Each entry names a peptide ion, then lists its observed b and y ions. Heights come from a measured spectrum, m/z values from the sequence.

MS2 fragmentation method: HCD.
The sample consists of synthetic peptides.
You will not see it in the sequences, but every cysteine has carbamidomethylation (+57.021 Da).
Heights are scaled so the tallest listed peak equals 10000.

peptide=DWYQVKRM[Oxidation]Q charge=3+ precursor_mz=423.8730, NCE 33
* 147.076   6099 = y1
* 289.658   300 = y4(2+)
* 294.112   200 = y2
* 302.114   1400 = b2
* 339.192   1100 = y5(2+)
* 403.221   1600 = y6(2+)
* 450.213   1000 = y3
* 484.753   10000 = y7(2+)
* 577.792   400 = y8(2+)
* 578.308   2200 = y4
* 677.376   3401 = y5
* 805.435   500 = y6
* 968.498   100 = y7

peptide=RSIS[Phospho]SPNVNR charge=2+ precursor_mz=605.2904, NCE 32
* 175.119   7700 = y1
* 244.140   1899 = b2
* 289.162   1500 = y2
* 357.224   1899 = b3
* 388.230   1100 = y3
* 599.326   5698 = y5
* 686.358   10000 = y6
* 853.356   1100 = y7
* 921.419   900 = b8
* 1035.462   800 = b9

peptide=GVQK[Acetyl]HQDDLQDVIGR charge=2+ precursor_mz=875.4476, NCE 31
* 157.097   1100 = b2
* 175.119   1300 = y1
* 232.140   3601 = y2
* 285.156   2600 = b3
* 345.224   2700 = y3
* 444.293   4600 = y4
* 455.261   2400 = b4
* 559.320   1600 = y5
* 592.320   3201 = b5
* 648.321   6001 = y11(2+)
* 653.805   400 = b11(2+)
* 687.378   1801 = y6
* 720.379   1899 = b6
* 733.373   3799 = y12(2+)
* 788.392   2200 = b14(2+)
* 797.403   1500 = y13(2+)
* 800.462   4399 = y7
* 835.406   1000 = b7
* 915.489   3701 = y8
* 950.433   1400 = b8
* 1030.516   6099 = y9
* 1063.517   500 = b9
* 1158.575   7798 = y10
* 1191.575   300 = b10
* 1295.634   10000 = y11
* 1306.602   1200 = b11
* 1405.671   1100 = b12
* 1465.739   2300 = y12
* 1518.755   500 = b13